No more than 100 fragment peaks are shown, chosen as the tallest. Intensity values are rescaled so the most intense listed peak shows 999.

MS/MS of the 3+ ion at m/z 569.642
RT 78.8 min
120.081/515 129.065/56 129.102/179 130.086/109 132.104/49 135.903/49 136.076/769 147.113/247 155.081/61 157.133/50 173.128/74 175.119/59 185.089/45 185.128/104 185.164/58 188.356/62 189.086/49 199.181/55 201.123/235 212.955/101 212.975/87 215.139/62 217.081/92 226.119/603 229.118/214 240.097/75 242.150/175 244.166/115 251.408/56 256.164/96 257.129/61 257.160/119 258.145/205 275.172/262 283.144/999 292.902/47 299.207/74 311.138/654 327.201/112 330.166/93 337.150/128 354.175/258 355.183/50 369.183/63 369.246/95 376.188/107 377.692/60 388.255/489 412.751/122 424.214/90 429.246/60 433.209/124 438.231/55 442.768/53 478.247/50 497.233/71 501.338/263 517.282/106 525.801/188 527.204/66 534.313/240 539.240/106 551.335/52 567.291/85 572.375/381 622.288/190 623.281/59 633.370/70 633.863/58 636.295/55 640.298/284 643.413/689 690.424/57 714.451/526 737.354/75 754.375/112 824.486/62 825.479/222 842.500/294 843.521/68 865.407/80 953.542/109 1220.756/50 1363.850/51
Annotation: 147.113 -> y1, 275.172 -> y2, 388.255 -> y3, 501.338 -> y4, 572.375 -> y5, 643.413 -> y6, 714.451 -> y7, 842.500 -> y8, 534.313 -> y10++, 311.138 -> b2, 640.298 -> b5, 737.354 -> b6, 865.407 -> b7, 129.102 -> y1-H2O, 130.086 -> y1-NH3, 257.160 -> y2-H2O, 258.145 -> y2-NH3, 825.479 -> y8-NH3, 953.542 -> y9-NH3, 525.801 -> y10-NH3++, 622.288 -> b5-H2O, 283.144 -> a2, 157.133 -> internal-AI-CO, 185.128 -> internal-AI, 189.086 -> internal-DT-CO, 201.123 -> internal-LD-CO, 217.081 -> internal-DT, 226.119 -> internal-PQ, 229.118 -> internal-LD, 242.150 -> internal-LQ, 256.164 -> internal-AAI, 327.201 -> internal-AAAI, 330.166 -> internal-LDT, 354.175 -> internal-PQQ, 376.188 -> internal-FLD, 567.291 -> internal-PQQAAA, 120.081 -> immonium F, 136.076 -> immonium Y
ID: YFLDTPQQAAAILQK (prob. 0.99)
Elemental formula: C79H123N19O23 | Share of listed intensity explained: 76% | Backbone bonds with an ion: 11 of 14 | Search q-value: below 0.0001 | Protein: Putative hydroxypyruvate isomerase (HYI, E1BAZ4) | Protein's organism: Bos taurus | Measured neutral mass: 1705.904 Da | Residues whose order the peaks leave open: Y1-F2, L3-T5

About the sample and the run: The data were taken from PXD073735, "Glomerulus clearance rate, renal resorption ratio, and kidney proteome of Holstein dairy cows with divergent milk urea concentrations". The origin of the sample is Bos taurus. Sample conditions: strain: German Holstein; material: kidney cortex and medulla; medium: total mixed ration, 15% crude protein. Protease used: trypsin. Instrument: Q Exactive HF.